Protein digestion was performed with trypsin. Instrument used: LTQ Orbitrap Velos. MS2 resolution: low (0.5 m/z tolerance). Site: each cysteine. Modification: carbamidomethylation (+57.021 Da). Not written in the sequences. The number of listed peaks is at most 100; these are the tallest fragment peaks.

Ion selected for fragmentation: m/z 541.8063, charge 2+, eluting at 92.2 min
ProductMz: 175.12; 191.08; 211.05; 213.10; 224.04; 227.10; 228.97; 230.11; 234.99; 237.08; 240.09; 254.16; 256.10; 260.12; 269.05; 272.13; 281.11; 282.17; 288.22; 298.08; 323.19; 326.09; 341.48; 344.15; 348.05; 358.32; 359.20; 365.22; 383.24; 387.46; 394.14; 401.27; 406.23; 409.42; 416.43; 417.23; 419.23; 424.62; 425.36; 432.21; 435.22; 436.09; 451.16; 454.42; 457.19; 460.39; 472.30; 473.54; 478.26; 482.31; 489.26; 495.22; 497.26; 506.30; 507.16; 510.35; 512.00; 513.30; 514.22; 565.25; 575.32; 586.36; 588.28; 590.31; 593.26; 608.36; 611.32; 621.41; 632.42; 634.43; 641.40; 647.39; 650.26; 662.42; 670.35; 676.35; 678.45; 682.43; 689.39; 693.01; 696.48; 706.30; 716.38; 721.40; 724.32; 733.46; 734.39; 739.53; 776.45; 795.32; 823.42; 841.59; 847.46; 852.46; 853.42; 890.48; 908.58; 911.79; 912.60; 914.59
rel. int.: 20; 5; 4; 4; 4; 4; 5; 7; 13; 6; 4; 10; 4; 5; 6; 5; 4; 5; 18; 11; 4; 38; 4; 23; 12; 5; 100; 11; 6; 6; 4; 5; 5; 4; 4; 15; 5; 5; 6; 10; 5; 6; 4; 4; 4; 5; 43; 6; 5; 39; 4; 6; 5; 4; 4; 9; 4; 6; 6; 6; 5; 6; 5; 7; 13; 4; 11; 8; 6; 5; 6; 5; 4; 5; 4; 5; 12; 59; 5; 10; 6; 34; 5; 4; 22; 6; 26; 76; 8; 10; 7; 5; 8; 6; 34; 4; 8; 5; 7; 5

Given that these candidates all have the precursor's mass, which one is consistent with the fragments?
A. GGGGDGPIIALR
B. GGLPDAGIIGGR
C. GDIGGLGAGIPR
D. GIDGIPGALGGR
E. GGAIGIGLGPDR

Option A: GGGGDGPIIALR.

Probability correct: 0.99
Interpreted peaks: [(175.12, "y1"), (211.05, "b4-H2O"), (288.22, "y2"), (326.09, "b5-H2O"), (344.15, "b5"), (359.20, "y3"), (472.30, "y4"), (593.26, "b8-H2O"), (611.32, "b8"), (682.43, "y6"), (706.30, "b9-H2O"), (724.32, "b9"), (739.53, "y7"), (795.32, "b10"), (890.48, "b11-H2O"), (908.58, "b11")]